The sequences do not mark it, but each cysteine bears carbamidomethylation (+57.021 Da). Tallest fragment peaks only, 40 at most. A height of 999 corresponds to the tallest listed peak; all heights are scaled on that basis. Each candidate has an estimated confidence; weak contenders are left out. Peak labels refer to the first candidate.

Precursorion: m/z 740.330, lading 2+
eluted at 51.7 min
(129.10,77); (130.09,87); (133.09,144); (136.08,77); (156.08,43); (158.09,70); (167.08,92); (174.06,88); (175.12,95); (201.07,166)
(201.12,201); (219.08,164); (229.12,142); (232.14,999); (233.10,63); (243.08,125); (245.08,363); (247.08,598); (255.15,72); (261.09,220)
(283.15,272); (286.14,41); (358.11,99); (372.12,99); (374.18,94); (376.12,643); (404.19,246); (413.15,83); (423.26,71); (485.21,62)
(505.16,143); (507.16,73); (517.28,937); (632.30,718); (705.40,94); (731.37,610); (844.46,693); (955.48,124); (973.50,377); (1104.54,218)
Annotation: 158.09: y1-NH3, 175.12: y1, 201.12: internal DL-CO, 219.08: a2, 229.12: internal DL, 232.14: y2, 233.10: internal EM-CO, 243.08: internal EM-H2O, 245.08: internal DE, 247.08: b2, 261.09: internal EM, 286.14: internal DLG, 358.11: b3-H2O, 374.18: internal MEL, 376.12: b3, 404.19: y4, 505.16: internal DEME, 507.16: b4, 517.28: y5, 632.30: y6, 731.37: y7, 844.46: y8, 955.48: y9-H2O, 973.50: y9, 1104.54: y10
Sequence: MDEMELVDLGDGR (0.99)
Chemical formula: C59H98N16O24S2
Explained intensity: 84%
Backbone bonds with an ion: 10 of 12
Protein: Spermatogenesis-associated protein 13 (SPATA13, Q96N96)
Protein positions: 504-516
Order taken from the database: M1-D2, G10-D11

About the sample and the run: The sample was prepared from Homo sapiens. MS2 fragmentation method: HCD.